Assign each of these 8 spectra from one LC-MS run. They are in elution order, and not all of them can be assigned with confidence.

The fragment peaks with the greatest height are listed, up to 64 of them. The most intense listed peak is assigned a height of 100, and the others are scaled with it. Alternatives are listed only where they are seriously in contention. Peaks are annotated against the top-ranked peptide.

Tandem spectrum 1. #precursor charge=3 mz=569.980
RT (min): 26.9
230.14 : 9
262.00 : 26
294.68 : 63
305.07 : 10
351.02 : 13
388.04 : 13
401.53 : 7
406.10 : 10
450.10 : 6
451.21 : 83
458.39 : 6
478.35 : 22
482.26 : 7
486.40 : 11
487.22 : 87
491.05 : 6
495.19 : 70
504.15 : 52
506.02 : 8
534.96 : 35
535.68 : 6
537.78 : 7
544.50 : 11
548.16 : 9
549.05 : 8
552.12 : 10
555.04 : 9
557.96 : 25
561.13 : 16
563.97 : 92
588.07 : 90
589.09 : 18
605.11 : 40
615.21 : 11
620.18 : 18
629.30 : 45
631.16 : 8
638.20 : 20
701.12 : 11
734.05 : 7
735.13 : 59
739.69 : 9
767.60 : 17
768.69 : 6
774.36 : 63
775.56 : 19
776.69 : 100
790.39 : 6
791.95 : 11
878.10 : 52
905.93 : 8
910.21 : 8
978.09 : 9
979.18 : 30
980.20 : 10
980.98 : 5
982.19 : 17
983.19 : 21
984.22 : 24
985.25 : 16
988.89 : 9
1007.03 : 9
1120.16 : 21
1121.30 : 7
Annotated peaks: 294.68 = y_2²⁺, 351.02 = y_3²⁺, 451.21 = y_1, 458.39 = y_5²⁺, 487.22 = y_6²⁺, 495.19 = b_7-H2O²⁺, 504.15 = b_7²⁺, 506.02 = b_2, 535.68 = y_7-H2O²⁺, 544.50 = y_7²⁺, 561.13 = b_8²⁺, 563.97 = parent-H2O³⁺, 588.07 = y_2, 589.09 = y_2 M+1, 620.18 = b_3, 629.30 = b_9²⁺, 701.12 = y_3, 735.13 = b_4
Candidate: [+304.2071]-SNNN[+0.9840]GNTLHK[+304.2071], very likely, 95%
Precursor neutral mass: 1706.918 Da
Residues the ladder does not order: S1-N2, N6-T7

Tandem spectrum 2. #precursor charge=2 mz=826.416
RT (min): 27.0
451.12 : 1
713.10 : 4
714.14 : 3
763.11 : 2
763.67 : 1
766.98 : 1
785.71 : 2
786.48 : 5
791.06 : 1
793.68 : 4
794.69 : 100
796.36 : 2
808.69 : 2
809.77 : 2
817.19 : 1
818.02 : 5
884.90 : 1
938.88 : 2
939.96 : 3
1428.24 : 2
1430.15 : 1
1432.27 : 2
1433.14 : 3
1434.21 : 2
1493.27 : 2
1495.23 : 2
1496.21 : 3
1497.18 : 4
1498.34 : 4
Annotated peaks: 796.36 = a_5
Candidate: [+304.2071]-NM[+15.9949]SNGDVM[+31.9898]K[+304.2071], long shot, 30%
Precursor neutral mass: 1650.817 Da

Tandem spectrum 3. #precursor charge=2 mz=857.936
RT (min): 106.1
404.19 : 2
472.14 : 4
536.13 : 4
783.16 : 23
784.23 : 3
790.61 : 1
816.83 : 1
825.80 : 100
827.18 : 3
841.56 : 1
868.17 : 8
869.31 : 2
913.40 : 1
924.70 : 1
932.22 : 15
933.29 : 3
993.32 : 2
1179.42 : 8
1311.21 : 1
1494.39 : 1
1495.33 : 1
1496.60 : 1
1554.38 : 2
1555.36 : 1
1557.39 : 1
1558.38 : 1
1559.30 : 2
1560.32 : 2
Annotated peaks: 536.13 = y_4, 783.16 = b_4, 784.23 = b_4 M+1, 932.22 = y_8, 933.29 = y_8 M+1, 993.32 = b_6, 1179.42 = b_8
Candidate: [+304.2071]-VM[+31.9898]TDPIADM[+15.9949]LTR, toss-up, 40%
Precursor neutral mass: 1713.857 Da

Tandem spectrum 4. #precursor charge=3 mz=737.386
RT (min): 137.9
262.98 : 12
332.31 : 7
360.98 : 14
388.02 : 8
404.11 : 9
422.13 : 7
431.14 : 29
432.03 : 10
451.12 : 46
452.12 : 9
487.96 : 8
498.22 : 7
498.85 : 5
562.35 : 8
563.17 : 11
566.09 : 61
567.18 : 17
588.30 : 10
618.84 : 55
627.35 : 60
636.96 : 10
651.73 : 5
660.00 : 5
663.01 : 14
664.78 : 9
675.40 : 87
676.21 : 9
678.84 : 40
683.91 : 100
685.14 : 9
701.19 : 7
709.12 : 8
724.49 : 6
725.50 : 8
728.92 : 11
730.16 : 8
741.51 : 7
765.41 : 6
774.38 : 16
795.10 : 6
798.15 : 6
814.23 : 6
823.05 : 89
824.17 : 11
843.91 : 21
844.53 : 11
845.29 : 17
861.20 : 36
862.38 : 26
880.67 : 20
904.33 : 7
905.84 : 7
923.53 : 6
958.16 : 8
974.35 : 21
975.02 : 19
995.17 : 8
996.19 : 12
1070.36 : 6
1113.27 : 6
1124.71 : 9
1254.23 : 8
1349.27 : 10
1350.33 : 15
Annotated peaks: 451.12 = y_1, 452.12 = y_1 M+1, 498.22 = b_7²⁺, 563.17 = b_8²⁺, 566.09 = y_2, 567.18 = y_2 M+1, 627.35 = b_9²⁺, 664.78 = y_8²⁺, 683.91 = b_10²⁺, 741.51 = b_11²⁺, 795.10 = b_5, 823.05 = b_12²⁺, 844.53 = y_4, 861.20 = y_12²⁺, 880.67 = b_13²⁺
Candidate: [+304.2071]-ANFTGSIEEIDYDK[+304.2071], very likely, 90%
Precursor neutral mass: 2209.136 Da
Residues the ladder does not order: A1-N2, F3-G5

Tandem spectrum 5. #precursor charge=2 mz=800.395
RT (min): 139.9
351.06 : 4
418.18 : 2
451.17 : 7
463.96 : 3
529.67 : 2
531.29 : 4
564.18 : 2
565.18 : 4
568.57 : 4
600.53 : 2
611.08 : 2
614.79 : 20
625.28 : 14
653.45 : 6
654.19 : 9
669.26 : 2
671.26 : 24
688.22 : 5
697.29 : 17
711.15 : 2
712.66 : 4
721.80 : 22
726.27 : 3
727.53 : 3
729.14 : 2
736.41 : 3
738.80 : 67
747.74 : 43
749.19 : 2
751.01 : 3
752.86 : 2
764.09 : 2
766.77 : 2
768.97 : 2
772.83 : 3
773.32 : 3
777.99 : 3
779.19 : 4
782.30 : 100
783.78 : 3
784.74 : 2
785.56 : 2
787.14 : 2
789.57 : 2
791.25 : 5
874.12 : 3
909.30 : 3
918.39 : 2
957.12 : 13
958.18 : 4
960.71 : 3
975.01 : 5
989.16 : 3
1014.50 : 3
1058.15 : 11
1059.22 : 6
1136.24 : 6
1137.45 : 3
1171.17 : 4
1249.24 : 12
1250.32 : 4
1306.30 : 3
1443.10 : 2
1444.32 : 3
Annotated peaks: 351.06 = y_4, 463.96 = y_5, 611.08 = y_6, 711.15 = b_4, 726.27 = y_7, 791.25 = parent-H2O²⁺, 874.12 = b_5, 989.16 = b_6, 1136.24 = b_7, 1249.24 = b_8, 1250.32 = b_8 M+1, 1306.30 = b_9
Candidate: [+304.2071]-ATYAYDFIGSTS, very likely, 90%
Precursor neutral mass: 1598.775 Da
Residues the ladder does not order: A1-A4, S10-S12

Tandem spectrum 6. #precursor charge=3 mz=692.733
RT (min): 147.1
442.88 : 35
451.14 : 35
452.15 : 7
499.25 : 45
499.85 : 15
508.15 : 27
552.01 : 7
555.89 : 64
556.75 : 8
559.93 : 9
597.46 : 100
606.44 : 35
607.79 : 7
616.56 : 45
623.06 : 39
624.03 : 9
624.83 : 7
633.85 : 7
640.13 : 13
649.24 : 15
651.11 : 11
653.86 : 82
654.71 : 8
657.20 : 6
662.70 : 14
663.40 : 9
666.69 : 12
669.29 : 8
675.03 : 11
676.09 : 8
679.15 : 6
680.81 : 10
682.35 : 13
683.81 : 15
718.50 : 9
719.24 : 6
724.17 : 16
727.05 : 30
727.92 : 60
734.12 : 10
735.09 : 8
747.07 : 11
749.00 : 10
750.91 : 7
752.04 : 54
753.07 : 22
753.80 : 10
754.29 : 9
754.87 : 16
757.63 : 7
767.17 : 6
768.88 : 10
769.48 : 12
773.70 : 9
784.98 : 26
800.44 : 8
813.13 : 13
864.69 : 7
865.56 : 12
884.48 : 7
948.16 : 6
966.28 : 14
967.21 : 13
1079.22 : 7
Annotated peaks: 451.14 = y_1, 452.15 = y_1 M+1, 499.25 = b_6²⁺, 508.15 = y_2, 555.89 = b_7²⁺, 606.44 = b_8²⁺, 623.06 = y_3, 624.03 = y_3 M+1, 653.86 = b_9-H2O²⁺, 662.70 = b_9²⁺, 719.24 = a_4, 727.05 = b_10²⁺, 752.04 = y_4, 753.07 = y_4 M+1, 784.98 = b_11²⁺, 966.28 = y_6
Candidate: [+304.2071]-EELAHLITIEN[+0.9840]GK[+304.2071], near certain, 98%
Precursor neutral mass: 2075.177 Da
Residues the ladder does not order: E1-L6

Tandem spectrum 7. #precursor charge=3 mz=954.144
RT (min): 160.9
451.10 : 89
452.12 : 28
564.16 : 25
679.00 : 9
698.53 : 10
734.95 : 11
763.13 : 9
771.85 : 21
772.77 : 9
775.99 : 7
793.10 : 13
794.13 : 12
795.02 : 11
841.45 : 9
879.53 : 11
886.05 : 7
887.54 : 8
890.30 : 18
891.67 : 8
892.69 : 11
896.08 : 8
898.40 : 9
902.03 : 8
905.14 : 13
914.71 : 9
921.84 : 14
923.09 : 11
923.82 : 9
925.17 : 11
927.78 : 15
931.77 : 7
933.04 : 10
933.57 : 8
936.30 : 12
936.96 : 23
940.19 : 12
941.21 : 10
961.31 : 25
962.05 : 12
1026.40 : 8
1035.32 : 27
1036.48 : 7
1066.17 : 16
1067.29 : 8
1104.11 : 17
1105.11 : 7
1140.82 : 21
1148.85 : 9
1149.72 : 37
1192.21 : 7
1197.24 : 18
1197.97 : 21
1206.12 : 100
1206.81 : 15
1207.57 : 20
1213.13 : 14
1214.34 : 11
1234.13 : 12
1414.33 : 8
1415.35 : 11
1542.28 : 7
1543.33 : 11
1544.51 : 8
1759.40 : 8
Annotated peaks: 451.10 = y_1, 452.12 = y_1 M+1, 564.16 = y_2, 679.00 = y_3, 734.95 = b_4, 771.85 = b_11²⁺ or y_10-H2O²⁺, 775.99 = y_4-NH3, 793.10 = y_4, 879.53 = b_13²⁺, 936.96 = b_6, 940.19 = y_5, 962.05 = y_13²⁺, 1066.17 = b_7, 1067.29 = b_7 M+1, 1148.85 = b_17²⁺, 1213.13 = b_8, 1542.28 = b_11
Candidate: [+304.2071]-SNTQN[+0.9840]SEFSLESQYFNDIK[+304.2071], toss-up, 45%; alternatively [+304.2071]-SN[+0.9840]TQNSEFSLESQYFNDIK[+304.2071], long shot, 30%; alternatively [+304.2071]-SNTQ[+0.9840]NSEFSLESQYFNDIK[+304.2071], long shot, 10%
The site of the modification is ambiguous.
Precursor neutral mass: 2859.410 Da

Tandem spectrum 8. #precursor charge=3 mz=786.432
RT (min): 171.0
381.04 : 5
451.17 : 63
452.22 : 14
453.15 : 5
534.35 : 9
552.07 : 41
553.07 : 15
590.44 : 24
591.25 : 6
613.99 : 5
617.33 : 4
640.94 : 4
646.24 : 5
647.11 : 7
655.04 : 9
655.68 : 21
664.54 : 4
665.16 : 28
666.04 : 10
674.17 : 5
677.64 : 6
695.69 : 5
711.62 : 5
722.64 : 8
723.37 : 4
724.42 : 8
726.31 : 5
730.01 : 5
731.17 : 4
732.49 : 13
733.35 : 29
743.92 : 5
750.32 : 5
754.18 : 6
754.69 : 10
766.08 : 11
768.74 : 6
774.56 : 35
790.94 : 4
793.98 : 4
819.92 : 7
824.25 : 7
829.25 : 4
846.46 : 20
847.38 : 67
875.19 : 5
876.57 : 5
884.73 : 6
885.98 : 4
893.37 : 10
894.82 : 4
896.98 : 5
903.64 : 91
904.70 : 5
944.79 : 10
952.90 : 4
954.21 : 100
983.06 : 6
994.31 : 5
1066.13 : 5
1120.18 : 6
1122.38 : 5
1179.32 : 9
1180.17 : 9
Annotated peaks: 451.17 = y_1, 552.07 = y_2, 553.07 = y_2 M+1, 590.44 = b_7²⁺, 646.24 = y_9²⁺, 665.16 = y_3, 666.04 = y_3 M+1, 733.35 = b_10²⁺, 824.25 = b_4, 847.38 = b_12²⁺, 893.37 = y_5, 903.64 = b_13²⁺, 954.21 = b_14²⁺, 1179.32 = b_7
Candidate: [+304.2071]-FQEDQNIGDIDILTK[+304.2071], near certain, 99%
Precursor neutral mass: 2356.274 Da
Residues the ladder does not order: F1-D4, Q5-N6, G8-I10, D11-I12

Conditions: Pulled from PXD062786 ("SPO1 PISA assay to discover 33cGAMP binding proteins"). The material is from Bacillus phage SPO1. Infected lysate plus ligand (200 µM) heated 48–58 °C; soluble fraction reduced, alkylated, precipitated, trypsin/LysC digested, TMTpro 16-plex labelled, pooled, high-pH fractionated (6); Orbitrap Eclipse with FAIMS, 180-min nanoLC, SPS-MS3 quantification. Sample conditions: material: phage-infected cell lysate; extract: soluble protein after heat treatment (PISA); multiplexed conditions: buffer control, 3′3′-cGAMP 200 µM, 3′3′-cGG 200 µM; heat gradient 48–58 °C. Digestion of the proteins employed trypsin. Spectra were acquired by CID fragmentation; the instrument was Orbitrap Eclipse. Expect fragment mass errors of up to 0.5 m/z.